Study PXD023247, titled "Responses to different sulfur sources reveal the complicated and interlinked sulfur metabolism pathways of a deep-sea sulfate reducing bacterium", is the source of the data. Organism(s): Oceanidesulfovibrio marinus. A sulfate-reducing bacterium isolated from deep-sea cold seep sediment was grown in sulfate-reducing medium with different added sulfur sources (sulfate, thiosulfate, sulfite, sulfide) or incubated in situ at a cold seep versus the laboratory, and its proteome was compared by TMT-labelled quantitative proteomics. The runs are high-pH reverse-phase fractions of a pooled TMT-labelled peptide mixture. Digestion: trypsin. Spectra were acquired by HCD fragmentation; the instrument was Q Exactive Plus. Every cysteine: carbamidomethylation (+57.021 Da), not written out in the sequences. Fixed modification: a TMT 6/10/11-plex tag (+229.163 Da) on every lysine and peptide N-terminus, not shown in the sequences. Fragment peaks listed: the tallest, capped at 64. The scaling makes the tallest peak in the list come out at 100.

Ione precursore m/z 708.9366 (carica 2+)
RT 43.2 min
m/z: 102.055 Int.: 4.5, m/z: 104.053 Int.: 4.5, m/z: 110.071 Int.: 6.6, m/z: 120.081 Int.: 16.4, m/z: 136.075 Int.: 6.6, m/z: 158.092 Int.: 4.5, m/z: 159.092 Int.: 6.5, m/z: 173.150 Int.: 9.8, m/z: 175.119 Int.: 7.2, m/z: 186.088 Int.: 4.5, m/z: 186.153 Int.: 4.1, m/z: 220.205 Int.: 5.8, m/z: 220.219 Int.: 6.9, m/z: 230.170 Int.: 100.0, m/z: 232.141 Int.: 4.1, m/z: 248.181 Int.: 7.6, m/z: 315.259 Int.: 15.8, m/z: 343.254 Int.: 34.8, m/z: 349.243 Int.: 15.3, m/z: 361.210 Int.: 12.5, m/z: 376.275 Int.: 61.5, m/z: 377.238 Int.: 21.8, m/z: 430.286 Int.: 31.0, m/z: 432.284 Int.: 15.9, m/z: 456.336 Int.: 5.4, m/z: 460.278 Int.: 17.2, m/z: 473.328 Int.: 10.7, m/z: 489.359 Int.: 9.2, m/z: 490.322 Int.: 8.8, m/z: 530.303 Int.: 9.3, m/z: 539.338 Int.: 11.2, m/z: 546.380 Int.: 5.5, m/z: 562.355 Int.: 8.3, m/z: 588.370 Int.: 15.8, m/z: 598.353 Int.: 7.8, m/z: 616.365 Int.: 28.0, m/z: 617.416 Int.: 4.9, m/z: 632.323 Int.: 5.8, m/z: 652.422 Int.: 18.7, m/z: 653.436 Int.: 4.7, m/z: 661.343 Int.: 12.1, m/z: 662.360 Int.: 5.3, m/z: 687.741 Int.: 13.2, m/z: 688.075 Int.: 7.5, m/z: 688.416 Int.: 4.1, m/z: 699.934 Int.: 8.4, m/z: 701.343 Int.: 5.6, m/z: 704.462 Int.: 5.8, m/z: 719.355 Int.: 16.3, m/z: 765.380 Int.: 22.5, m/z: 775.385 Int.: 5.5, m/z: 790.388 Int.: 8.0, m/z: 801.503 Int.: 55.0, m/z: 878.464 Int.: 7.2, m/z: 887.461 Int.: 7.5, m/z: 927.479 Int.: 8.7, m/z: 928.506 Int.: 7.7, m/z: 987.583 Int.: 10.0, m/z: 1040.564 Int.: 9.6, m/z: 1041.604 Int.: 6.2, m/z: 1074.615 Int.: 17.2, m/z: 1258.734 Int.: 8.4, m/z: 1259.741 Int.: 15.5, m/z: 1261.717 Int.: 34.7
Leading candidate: LSWPSQIK (99%)
Calculated monoisotopic mass: 1415.8542 Da; Observed mass: 1415.859 Da; Order taken from the database: P4-S5
Peak annotations: imm(W) 159.092; intact tag 230.170; a1+ 315.259; b1+ 343.254; y1+ 376.275; b2+ 430.286; y2+ 489.359; a3+ 588.370; b3-H2O+ 598.353; b3+ 616.365; y3+ 617.416; prec-H2O++ 699.934; y5+ 801.503; b6+ 928.506; y6+ 987.583; y7+ 1074.615